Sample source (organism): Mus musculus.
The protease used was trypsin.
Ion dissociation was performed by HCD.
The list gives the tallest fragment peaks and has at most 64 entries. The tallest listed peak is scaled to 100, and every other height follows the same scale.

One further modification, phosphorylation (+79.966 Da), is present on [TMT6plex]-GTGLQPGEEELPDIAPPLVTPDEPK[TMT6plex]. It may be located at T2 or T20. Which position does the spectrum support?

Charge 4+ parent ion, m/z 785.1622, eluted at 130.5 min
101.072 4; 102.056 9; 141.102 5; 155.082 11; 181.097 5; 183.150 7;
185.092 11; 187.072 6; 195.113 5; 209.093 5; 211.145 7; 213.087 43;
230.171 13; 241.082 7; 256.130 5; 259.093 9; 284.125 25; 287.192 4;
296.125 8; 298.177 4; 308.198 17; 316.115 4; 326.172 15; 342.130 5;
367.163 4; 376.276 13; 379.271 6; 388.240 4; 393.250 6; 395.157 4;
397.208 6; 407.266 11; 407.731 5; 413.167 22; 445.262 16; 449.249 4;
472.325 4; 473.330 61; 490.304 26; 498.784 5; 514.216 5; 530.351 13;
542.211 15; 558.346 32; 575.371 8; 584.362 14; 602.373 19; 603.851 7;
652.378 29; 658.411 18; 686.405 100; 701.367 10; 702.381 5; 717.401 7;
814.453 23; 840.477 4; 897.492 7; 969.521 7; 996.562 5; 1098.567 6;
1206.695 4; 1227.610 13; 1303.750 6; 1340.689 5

The modified site is T20, giving [TMT6plex]-GTGLQPGEEELPDIAPPLVT[Phospho]PDEPK[TMT6plex]. The fragment evidence, b3+ at 445.262, b4+ at 558.346 and b5+ at 686.405, agrees with T20 but not with T2.

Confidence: 99%
Interpreted peaks: 686.405 = b5+, 473.330 = y2+, 213.087 = PD internal, 558.346 = b4+, 652.378 = y10-H3PO4++, 284.125 = PGE internal, 814.453 = y5+, 413.167 = PGEE internal, 602.373 = y3+, 658.411 = a5+, 308.198 = PPL internal, 445.262 = b3+, 542.211 = PGEEE internal, 326.172 = LPD internal, 584.362 = y3-H2O+, 376.276 = y1+, 1227.610 = b10+, 230.171 = tag ion, 530.351 = a4+, 407.266 = PPLV internal, 155.082 = PG internal, 185.092 = PD-CO internal, 701.367 = y10++, 102.056 = imm. E, 259.093 = EE internal, 183.150 = LP-CO internal, 603.851 = y9-H3PO4++, 897.492 = y6-H3PO4+, 241.082 = EE-H2O internal, 211.145 = LP internal, 969.521 = b8+, 717.401 = y4+, 1098.567 = b9+, 187.072 = GE internal, 397.208 = PDIA internal, 1303.750 = y10-H3PO4+, 1340.689 = b11+, 498.784 = y7-H3PO4++, 195.113 = PP internal, 996.562 = y7-H3PO4+, 407.731 = y5++, 342.130 = PDE internal, 1206.695 = y9-H3PO4+, 316.115 = GEE internal, 449.249 = y6-H3PO4++, 101.072 = imm. Q, 287.192 = b1+, 388.240 = b2+, 840.477 = b7+